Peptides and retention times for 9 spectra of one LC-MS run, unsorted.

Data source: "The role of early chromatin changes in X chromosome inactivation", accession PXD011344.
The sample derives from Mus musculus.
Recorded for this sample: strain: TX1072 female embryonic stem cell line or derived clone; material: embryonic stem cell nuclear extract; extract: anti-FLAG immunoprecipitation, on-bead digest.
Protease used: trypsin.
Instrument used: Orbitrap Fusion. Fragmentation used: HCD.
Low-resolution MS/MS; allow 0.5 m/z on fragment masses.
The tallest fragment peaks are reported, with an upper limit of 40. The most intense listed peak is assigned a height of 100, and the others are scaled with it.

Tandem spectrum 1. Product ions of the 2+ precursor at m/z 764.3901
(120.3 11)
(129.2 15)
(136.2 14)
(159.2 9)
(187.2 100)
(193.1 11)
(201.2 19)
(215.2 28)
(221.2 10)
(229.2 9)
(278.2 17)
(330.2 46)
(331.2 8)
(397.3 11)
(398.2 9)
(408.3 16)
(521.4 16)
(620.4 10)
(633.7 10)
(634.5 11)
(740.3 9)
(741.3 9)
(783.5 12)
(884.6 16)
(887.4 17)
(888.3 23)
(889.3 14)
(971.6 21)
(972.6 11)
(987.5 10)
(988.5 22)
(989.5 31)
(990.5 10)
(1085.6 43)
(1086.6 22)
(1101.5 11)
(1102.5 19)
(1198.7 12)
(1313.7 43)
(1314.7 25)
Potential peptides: {"TIDINSTYVISACK": 0.99}
Fragment annotation:
408.3 y4
521.4 y5
620.4 y6
783.5 y7
884.6 y8
971.6 y9
1085.6 y10
1198.7 y11
1313.7 y12
215.2 b2
330.2 b3
129.2 y1-H2O
187.2 a2
136.2 imm Y
972.6 y9 iso1
1086.6 y10 iso1
1314.7 y12 iso1
Eluted at 62.7 min

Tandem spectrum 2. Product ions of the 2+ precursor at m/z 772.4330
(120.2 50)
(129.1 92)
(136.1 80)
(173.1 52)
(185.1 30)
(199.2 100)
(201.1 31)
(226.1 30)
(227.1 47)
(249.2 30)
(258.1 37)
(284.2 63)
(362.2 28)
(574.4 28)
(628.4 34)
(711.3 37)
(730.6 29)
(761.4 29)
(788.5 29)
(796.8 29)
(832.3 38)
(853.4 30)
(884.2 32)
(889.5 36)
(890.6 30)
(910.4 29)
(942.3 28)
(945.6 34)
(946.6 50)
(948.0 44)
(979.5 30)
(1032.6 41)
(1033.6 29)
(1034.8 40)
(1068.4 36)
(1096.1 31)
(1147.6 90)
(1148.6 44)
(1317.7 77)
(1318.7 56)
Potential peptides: {"ILGLDSLEEVLNTK": 0.99}
Fragment annotation:
362.2 y3
574.4 y5
832.3 y7
945.6 y8
1032.6 y9
1147.6 y10
1317.7 y12
227.1 b2
284.2 b3
129.1 y1-H2O
199.2 a2
1033.6 y9 iso1
1148.6 y10 iso1
1318.7 y12 iso1
Eluted at 103.3 min

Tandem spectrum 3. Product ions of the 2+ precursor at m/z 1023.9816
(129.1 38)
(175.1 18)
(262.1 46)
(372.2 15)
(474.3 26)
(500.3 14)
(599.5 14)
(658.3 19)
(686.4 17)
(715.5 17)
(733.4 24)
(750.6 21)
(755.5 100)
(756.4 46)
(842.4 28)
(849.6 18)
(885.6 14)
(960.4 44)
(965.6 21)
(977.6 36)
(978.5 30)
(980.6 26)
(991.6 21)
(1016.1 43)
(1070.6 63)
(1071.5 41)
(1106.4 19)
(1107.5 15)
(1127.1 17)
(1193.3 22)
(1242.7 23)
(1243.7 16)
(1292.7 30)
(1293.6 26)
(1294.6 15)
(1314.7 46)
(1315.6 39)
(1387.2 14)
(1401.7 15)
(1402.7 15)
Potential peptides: {"SKGSQGTSPFPMSPPSPDSR": 0.99}
Fragment annotation:
175.1 y1
262.1 y2
474.3 y4
658.3 y6
755.5 y7
842.4 y8
1070.6 y10
1314.7 y12
1401.7 y13
980.6 y19(2+)
733.4 b8
977.6 b10
1292.7 b13
715.5 b8-H2O
756.4 y7 iso1
1071.5 y10 iso1
1293.6 b13 iso1
1315.6 y12 iso1
1402.7 y13 iso1
Eluted at 33.8 min

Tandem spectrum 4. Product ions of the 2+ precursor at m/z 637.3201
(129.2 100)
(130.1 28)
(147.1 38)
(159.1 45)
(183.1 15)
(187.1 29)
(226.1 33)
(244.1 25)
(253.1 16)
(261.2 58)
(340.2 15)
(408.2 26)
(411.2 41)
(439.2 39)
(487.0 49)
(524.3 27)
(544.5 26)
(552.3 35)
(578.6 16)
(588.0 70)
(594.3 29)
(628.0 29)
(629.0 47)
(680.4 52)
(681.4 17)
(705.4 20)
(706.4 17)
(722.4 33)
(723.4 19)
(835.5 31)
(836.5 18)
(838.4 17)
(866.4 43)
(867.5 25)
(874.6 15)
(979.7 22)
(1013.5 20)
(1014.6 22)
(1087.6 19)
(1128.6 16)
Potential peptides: {"VSDHIQWFNK": 0.99}
Fragment annotation:
147.1 y1
261.2 y2
408.2 y3
594.3 y4
722.4 y5
835.5 y6
487.0 y7(2+)
1087.6 y8
544.5 y8(2+)
588.0 y9(2+)
187.1 b2
439.2 b4
552.3 b5
680.4 b6
866.4 b7
1013.5 b8
129.2 y1-H2O
244.1 y2-NH3
705.4 y5-NH3
411.2 a4
524.3 a5
838.4 a7
159.1 imm W
681.4 b6 iso1
723.4 y5 iso1
836.5 y6 iso1
867.5 b7 iso1
Eluted at 29.3 min

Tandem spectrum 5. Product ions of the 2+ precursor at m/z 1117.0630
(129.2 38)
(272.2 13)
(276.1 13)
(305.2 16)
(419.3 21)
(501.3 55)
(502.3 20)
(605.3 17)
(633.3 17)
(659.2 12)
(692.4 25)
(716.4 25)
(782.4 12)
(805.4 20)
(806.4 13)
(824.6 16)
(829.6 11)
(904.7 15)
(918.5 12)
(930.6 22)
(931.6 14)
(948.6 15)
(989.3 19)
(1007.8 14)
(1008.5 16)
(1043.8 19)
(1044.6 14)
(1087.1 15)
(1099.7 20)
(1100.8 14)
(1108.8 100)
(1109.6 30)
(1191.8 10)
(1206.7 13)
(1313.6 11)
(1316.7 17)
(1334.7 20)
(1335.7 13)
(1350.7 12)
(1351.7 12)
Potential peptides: {"FKANGDYSGSYLTLSQPVSAK": 0.99}
Fragment annotation:
305.2 y3
501.3 y5
716.4 y7
829.6 y8
930.6 y9
1206.7 y11
1350.7 y13
276.1 b2
633.3 b6
1008.5 b19(2+)
129.2 y1-H2O
605.3 a6
1043.8 y10 or y20(2+)
502.3 y5 iso1
931.6 y9 iso1
1351.7 y13 iso1
Eluted at 46.4 min

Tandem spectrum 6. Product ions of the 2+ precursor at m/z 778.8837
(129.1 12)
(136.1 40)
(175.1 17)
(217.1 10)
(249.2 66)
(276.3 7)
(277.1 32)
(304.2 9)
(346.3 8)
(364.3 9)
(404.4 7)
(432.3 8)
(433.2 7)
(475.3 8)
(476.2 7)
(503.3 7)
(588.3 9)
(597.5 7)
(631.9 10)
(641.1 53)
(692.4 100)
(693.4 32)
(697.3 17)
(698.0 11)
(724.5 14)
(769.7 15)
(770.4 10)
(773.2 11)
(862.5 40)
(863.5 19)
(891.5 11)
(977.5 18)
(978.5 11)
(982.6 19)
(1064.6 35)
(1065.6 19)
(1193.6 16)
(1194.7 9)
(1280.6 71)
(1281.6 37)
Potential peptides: {"YLSESDGIPYKER": 0.99}
Fragment annotation:
175.1 y1
304.2 y2
432.3 y3
692.4 y5
862.5 y7
977.5 y8
1064.6 y9
1193.6 y10
597.5 y10(2+)
1280.6 y11
641.1 y11(2+)
697.3 y12(2+)
277.1 b2
364.3 b3
588.3 y10-H2O(2+)
631.9 y11-H2O(2+)
346.3 b3-H2O
475.3 b4-H2O
249.2 a2
769.7 parent-H2O(2+)
693.4 y5 iso1
863.5 y7 iso1
978.5 y8 iso1
1065.6 y9 iso1
1194.7 y10 iso1
1281.6 y11 iso1
Eluted at 24.5 min

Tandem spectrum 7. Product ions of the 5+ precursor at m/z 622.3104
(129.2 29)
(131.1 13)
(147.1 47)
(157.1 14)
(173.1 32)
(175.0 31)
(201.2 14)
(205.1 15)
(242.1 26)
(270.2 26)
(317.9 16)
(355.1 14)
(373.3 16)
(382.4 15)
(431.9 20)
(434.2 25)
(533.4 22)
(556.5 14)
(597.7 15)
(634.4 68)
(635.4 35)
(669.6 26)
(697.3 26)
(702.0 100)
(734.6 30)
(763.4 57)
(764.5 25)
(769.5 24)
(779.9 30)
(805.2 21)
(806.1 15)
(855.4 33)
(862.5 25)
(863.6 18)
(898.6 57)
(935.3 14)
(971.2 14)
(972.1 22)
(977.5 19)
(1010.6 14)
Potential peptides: {"SSLQENLDLKDKQASEENTDVETVMRK": 0.99}
Fragment annotation:
147.1 y1
434.2 y3
533.4 y4
634.4 y5
317.9 y5(2+)
763.4 y6
382.4 y6(2+)
862.5 y7
431.9 y7(2+)
977.5 y8
769.5 y13(2+)
805.2 y14(2+)
855.4 y22(3+)
175.0 b2
129.2 y1-H2O
157.1 b2-H2O
270.2 b3-H2O
635.4 y5 iso1
764.5 y6 iso1
Eluted at 35.6 min

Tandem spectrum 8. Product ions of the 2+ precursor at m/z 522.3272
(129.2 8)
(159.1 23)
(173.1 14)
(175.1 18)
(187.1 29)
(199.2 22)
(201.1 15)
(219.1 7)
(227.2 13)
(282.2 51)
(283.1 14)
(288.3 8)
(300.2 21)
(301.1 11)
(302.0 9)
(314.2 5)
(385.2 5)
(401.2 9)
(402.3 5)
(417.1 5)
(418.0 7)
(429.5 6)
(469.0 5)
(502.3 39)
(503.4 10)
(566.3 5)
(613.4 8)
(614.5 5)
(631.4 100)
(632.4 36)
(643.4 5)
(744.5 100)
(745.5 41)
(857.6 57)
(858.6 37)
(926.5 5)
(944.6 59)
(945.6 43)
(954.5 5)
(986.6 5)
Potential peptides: {"VSLLETLLR": 0.99}
Fragment annotation:
175.1 y1
288.3 y2
401.2 y3
502.3 y4
631.4 y5
744.5 y6
857.6 y7
429.5 y7(2+)
944.6 y8
187.1 b2
300.2 b3
643.4 b6
613.4 y5-H2O
926.5 y8-H2O
282.2 b3-H2O
159.1 a2
385.2 a4
503.4 y4 iso1
632.4 y5 iso1
745.5 y6 iso1
858.6 y7 iso1
945.6 y8 iso1
Eluted at 82.5 min

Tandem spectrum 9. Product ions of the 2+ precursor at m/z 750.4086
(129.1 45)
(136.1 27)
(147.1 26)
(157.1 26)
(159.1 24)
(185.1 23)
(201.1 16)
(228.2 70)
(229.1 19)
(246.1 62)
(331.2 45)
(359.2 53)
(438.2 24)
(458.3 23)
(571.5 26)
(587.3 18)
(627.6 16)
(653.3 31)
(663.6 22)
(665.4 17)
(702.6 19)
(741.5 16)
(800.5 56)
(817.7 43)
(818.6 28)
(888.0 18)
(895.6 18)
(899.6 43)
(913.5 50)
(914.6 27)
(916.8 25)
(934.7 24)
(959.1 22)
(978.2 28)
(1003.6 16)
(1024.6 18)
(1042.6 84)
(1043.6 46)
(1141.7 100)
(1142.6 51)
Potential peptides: {"SSAIVEIFSKYQK": 0.99}
Fragment annotation:
438.2 y3
653.3 y5
800.5 y6
913.5 y7
1042.6 y8
1141.7 y9
571.5 y9(2+)
663.6 y11(2+)
246.1 b3
359.2 b4
458.3 b5
587.3 b6
129.1 y1-H2O
895.6 y7-H2O
1024.6 y8-H2O
157.1 b2-H2O
228.2 b3-H2O
331.2 a4
147.1 y1 or a2
741.5 parent-H2O(2+)
136.1 imm Y
914.6 y7 iso1
1043.6 y8 iso1
1142.6 y9 iso1
Eluted at 50.7 min